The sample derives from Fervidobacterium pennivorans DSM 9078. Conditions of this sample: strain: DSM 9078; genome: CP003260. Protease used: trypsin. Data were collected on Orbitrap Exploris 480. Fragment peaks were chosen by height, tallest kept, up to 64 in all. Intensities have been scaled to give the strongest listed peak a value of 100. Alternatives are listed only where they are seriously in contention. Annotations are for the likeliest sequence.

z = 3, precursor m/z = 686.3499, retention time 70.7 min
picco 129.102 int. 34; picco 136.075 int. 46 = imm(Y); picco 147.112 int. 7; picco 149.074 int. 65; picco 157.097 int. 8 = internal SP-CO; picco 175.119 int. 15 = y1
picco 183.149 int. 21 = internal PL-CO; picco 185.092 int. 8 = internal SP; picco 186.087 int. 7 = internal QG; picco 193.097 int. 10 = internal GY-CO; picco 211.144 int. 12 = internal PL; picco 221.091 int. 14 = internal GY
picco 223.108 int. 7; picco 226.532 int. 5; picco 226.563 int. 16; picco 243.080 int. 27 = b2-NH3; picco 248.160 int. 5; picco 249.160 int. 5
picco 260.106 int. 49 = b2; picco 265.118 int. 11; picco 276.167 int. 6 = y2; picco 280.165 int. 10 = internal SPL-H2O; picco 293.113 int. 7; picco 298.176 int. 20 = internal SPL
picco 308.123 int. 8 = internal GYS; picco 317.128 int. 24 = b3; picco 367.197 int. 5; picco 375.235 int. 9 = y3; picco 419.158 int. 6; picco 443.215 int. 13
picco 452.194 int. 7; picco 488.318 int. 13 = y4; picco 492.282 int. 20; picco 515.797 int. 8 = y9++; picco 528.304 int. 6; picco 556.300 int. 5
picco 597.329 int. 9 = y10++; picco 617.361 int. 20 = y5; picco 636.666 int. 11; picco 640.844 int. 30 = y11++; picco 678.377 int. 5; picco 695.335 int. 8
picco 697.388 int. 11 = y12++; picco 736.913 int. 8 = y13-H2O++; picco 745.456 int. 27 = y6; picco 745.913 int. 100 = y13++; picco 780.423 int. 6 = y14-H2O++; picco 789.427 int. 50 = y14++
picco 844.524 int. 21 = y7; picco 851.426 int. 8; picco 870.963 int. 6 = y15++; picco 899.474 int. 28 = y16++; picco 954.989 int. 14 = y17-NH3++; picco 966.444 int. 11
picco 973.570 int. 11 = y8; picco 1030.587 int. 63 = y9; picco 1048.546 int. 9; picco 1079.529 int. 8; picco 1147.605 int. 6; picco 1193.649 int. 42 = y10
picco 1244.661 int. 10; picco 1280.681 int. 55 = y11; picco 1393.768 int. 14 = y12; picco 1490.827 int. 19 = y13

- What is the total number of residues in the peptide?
  Residues: 18.

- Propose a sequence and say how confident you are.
  - MQGYSPLSYGEVKEIVTR (0.99)

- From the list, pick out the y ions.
  y1, y2, y3, y4, y5, y6, y7, y8, y9, y10, y11, y12, y13, y14, y15 and y16.

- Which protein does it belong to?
  Pilus retraction protein PilT (Ferpe_0773, H9UBJ7), residues 38 to 55.